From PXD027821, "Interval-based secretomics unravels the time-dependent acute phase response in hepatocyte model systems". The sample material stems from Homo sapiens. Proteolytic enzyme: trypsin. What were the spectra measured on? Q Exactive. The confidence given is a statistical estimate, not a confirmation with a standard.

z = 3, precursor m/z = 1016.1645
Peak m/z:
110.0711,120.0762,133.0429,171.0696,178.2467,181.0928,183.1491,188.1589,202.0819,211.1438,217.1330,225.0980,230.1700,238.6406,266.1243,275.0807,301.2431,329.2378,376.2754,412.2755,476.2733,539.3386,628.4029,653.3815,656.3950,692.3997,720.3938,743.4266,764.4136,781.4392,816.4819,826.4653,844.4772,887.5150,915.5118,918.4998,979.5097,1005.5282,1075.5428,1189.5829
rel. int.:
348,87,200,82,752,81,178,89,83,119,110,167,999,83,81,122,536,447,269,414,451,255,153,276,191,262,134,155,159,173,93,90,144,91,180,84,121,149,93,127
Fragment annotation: tag ion (230.1700), a1 (301.2431), b2 (476.2733), b1 (329.2378), b2-CH4SO (412.2755), immonium H (110.0711), y3 (653.3815), y1 (376.2754), a4 (692.3997), y2 (539.3386), immonium C(cam) (133.0429), b4-CH4SO (656.3950), b7-CH4SO (915.5118), y4 (781.4392), y4-NH3 (764.4136), b5-CH4SO (743.4266), y6 (1005.5282), b6-CH4SO (844.4772), b4 (720.3938), b9-CH4SO (1189.5829), b7 (979.5097), b8-CH4SO (1075.5428), y5 (918.4998)
Call: (tmt)-VM(ox)PFSTAC(cam)NTPLSNFESHQNYK(tmt)
Estimated probability: 90%
Modified residues: a TMT 6/10/11-plex tag on the N-terminus, oxidation on M2, carbamidomethylation on C8 and a TMT 6/10/11-plex tag on K22
Monoisotopic mass: 3045.4730 Da
Precursor mass error: -0.4 ppm
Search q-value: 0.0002
Neutral mass: 3045.472 Da
Order not fixed by the main ion series: P3-F4, S5-A7, C8-E16